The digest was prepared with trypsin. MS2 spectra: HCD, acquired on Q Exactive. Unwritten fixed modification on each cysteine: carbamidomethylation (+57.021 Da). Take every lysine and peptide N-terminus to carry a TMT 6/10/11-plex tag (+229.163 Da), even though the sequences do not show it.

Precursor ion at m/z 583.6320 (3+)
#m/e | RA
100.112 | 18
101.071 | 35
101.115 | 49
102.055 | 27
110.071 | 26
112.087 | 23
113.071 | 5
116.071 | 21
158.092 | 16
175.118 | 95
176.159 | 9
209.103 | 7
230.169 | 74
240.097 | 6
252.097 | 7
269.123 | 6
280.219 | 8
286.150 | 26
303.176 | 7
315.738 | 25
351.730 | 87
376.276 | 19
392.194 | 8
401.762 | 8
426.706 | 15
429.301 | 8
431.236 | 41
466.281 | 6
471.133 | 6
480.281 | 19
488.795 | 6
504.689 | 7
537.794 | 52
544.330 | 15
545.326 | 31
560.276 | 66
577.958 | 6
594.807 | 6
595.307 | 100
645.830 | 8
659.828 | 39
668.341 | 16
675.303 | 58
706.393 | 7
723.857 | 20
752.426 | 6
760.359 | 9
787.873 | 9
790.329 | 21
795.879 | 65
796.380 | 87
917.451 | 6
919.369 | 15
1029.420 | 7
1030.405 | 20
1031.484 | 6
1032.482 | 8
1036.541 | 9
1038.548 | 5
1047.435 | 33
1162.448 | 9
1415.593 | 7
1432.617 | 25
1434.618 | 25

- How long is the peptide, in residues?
  It has 10 residues.

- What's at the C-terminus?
  R, that is, arginine.

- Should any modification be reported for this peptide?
  Negative.

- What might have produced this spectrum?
    KDQEDDEQQR | secure

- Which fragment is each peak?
  imm Q = 101.07; imm E = 102.06; imm R-NH3 = 112.09; y1-NH3 = 158.09; y1 = 175.12; tag ion = 230.17; y2-NH3 = 286.15; y2 = 303.18; b2++ = 351.73; y3 = 431.24; b4++ = 480.28; b5++ = 537.79; y4 = 560.28; p-NH3+++ = 577.96; b6++ = 595.31; b7++ = 659.83; y5 = 675.30; b8++ = 723.86; y6 = 790.33; y7 = 919.37; y8-H2O = 1029.42; y8-NH3 = 1030.41; y8 = 1047.44; y9 = 1162.45

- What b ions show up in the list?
  b2, b4, b5, b6, b7 and b8.

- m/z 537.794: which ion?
  The m/z 537.794 peak is b5++, meaning the first 5 residues (KDQED), charge 2+.

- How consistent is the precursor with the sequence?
  The calculated m/z comes out at 583.6320, for an error of 0.0 ppm.